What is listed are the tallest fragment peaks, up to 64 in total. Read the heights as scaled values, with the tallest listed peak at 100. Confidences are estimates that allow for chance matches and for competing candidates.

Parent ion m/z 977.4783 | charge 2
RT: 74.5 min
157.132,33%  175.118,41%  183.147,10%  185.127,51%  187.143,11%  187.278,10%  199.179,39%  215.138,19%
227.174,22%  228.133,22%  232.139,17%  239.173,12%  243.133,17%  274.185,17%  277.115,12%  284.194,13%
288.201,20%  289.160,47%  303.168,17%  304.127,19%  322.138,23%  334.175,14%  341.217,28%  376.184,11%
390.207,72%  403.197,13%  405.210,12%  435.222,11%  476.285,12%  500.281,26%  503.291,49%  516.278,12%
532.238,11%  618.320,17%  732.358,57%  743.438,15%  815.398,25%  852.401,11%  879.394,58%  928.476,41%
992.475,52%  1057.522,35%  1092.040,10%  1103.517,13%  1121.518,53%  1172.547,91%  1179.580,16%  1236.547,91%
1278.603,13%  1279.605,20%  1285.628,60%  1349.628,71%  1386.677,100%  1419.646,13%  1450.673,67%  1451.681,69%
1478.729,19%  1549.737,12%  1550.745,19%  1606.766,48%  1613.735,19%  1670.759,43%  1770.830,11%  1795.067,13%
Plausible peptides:
1. LAVGYTLDELM(ox)NDITGGR [secure, 99%]
Formula: C83H136N22O30S
Explained intensity: 79%
Bonds covered: 16 of 17
Ion assignments:
157.132: a2
175.118: y1
185.127: b2
187.143: internal TL-CO
215.138: internal TL
228.133: internal AVG
232.139: y2
243.133: internal EL
284.194: b3
289.160: y3
304.127: internal GYT-H2O
322.138: internal GYT
341.217: b4
390.207: y4
435.222: internal GYTL
503.291: y5
618.320: y6
732.358: y7
815.398: y8-CH4SO
879.394: y8
928.476: y9-CH4SO
992.475: y9
1057.522: y10-CH4SO
1103.517: y10-H2O
1121.518: y10
1172.547: y11-CH4SO
1236.547: y11
1285.628: y12-CH4SO
1349.628: y12
1386.677: y13-CH4SO
1450.673: y13
1451.681: y13 isotope
1549.737: y14-CH4SO
1550.745: y14-CH4SO isotope
1606.766: y15-CH4SO
1613.735: y14
1670.759: y15

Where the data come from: Proteolysis was carried out with trypsin. Instrument: Orbitrap Fusion Lumos, HCD.